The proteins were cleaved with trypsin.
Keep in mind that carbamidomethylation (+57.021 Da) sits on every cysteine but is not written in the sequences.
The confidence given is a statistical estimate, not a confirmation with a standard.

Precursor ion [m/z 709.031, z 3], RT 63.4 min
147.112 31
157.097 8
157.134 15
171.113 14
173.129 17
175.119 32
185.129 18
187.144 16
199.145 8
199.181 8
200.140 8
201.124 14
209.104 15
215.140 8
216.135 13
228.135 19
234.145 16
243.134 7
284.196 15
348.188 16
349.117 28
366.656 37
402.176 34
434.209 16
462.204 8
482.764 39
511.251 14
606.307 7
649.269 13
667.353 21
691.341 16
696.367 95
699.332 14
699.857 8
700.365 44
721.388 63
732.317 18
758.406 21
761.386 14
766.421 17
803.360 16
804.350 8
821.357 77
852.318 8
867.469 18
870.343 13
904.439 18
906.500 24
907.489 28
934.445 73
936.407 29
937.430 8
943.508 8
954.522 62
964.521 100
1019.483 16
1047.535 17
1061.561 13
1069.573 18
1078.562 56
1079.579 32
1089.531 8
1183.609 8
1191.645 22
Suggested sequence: HAYNYTAIINPTVNSYKR
Reliability: near certain
Other candidates: none
Modifications: none
Chemical formula: C96H145N27O28
Calculated monoisotopic mass: 2124.0752 Da
Matched intensity: 45%
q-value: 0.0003
Observed mass: 2124.071 Da
Order not fixed by the main ion series: H1-A2, Y3-Y5, T6-A7, N14-K17
Peak assignments: 175.119 = y1 +R, 667.353 = y5, 766.421 = y6 +V, 867.469 = y7 +T, 964.521 = y8 +P, 482.764 = y8(2+), 1078.562 = y9 +N, 1191.645 = y10 +I, 209.104 = b2 +HA, 649.269 = b5 +YNY, 821.357 = b7 +TA, 934.445 = b8 +I, 1047.535 = b9 +I, 732.317 = b6-18, 366.656 = b6-18(2+), 402.176 = b7-18(2+), 157.134 = int. AI-28, 173.129 = int. TV-28, 185.129 = int. AI, 200.140 = int. IN-28, 201.124 = int. TV, 228.135 = int. IN